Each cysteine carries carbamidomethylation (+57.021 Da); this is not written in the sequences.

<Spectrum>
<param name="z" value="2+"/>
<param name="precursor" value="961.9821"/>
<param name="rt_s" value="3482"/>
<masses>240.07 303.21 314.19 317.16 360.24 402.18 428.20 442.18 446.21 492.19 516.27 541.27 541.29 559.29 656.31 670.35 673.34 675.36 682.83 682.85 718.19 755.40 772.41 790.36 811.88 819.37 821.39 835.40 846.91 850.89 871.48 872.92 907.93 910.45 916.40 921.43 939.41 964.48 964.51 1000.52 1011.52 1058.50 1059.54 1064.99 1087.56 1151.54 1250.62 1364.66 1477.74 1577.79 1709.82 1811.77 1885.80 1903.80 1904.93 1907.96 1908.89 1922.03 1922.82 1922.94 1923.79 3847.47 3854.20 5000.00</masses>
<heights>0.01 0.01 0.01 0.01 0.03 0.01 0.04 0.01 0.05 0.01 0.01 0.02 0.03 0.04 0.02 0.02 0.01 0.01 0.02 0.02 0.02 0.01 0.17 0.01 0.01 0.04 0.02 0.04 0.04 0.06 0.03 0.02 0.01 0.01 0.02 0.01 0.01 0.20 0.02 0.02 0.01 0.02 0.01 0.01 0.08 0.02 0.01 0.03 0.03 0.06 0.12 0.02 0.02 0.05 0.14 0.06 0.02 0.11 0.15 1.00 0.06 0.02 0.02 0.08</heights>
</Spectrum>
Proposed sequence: NVMTINYSEVPEWGKR [almost certain]
Monoisotopic mass: 1921.9356 Da | Share of listed intensity explained: 57% | Bonds covered: 11 of 15 | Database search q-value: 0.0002 | Protein match: Enoyl reductase (ER) domain-containing protein (EDS130_LOCUS28879, A0A815Z6G9) | Position in protein: 212-227 | Precursor neutral mass: 1921.950 Da | Stretches of unproven order: N1-V2, M3-T4, E12-W13, K15-R16
Fragment annotation:
m/z 303.21: y2
m/z 360.24: y3
m/z 675.36: y5
m/z 772.41: y6
m/z 871.48: y7
m/z 1000.52: y8
m/z 1087.56: y9
m/z 1250.62: y10
m/z 1364.66: y11
m/z 682.83: y11++
m/z 1477.74: y12
m/z 1709.82: y14
m/z 446.21: b4
m/z 559.29: b5
m/z 673.34: b6
m/z 1151.54: b10
m/z 755.40: y6-NH3
m/z 846.91: y14-NH3++
m/z 428.20: b4-H2O
m/z 541.29: b5-H2O
m/z 656.31: b6-NH3
m/z 819.37: b7-NH3
m/z 317.16: a3
m/z 1922.94: precursor

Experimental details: Sample species: Adineta vaga. Sample conditions: material: whole animal soluble protein extract. Cleaved with trypsin. Data were collected on timsTOF Pro.